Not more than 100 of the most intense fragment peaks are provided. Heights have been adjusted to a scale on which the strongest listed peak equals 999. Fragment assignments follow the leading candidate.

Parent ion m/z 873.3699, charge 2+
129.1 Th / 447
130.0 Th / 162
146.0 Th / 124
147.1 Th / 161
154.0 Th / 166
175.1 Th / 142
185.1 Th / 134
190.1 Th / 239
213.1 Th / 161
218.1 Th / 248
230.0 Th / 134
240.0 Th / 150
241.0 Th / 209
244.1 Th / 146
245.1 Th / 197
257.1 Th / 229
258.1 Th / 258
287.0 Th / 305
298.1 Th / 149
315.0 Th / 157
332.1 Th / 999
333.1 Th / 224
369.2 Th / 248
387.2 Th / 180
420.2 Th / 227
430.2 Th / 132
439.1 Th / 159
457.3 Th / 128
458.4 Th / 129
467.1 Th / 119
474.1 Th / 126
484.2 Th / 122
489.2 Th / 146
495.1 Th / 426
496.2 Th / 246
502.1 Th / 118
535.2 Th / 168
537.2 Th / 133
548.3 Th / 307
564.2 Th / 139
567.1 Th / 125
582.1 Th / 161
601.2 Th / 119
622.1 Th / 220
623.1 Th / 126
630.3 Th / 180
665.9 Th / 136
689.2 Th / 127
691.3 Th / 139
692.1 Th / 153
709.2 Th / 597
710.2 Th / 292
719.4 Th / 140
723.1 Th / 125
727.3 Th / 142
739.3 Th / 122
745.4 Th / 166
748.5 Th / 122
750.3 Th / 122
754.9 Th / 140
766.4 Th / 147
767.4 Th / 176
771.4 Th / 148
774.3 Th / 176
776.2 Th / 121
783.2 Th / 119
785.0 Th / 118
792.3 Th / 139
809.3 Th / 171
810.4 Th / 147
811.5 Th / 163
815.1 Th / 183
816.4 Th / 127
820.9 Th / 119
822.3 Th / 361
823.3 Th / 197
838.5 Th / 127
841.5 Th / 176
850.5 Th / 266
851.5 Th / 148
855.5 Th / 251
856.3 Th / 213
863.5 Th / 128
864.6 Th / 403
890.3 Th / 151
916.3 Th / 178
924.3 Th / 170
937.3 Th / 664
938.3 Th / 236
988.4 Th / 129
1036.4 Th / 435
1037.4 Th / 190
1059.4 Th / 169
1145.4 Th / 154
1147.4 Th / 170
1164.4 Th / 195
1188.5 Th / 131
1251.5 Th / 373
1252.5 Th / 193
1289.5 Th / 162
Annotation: 129.1 -> y1-H2O, 147.1 -> y1, 190.1 -> a1, 218.1 -> y2 or b1, 315.0 -> b2-NH3, 332.1 -> b2, 333.1 -> y3, 420.2 -> y4, 467.1 -> a3, 495.1 -> b3, 535.2 -> y5, 564.2 -> b4-H2O, 582.1 -> b4, 622.1 -> y6, 692.1 -> b5-H2O or y7-NH3, 709.2 -> y7, 710.2 -> b5, 792.3 -> b6-NH3, 809.3 -> b6, 822.3 -> y8, 823.3 -> y8 isotope, 864.6 -> precursor-H2O++, 924.3 -> b7, 937.3 -> y9, 938.3 -> y9 isotope, 1036.4 -> y10, 1164.4 -> y11, 1251.5 -> y12, 1252.5 -> y12 isotope
Match: [Carbamidomethyl]-C[Carbamidomethyl]NYSQVDISSDSDAK
P(correct): 75%
Neutral mass: 1744.725 Da

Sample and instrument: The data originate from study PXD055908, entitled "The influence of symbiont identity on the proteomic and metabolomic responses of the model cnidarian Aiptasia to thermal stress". Biological source: Exaiptasia diaphana. Sample details: material: host tissue fraction (symbionts removed). The proteins were cleaved with trypsin. For these measurements the instrument was Orbitrap Fusion Lumos and fragmentation was done by HCD. Fragment m/z values are accurate only to about 0.5.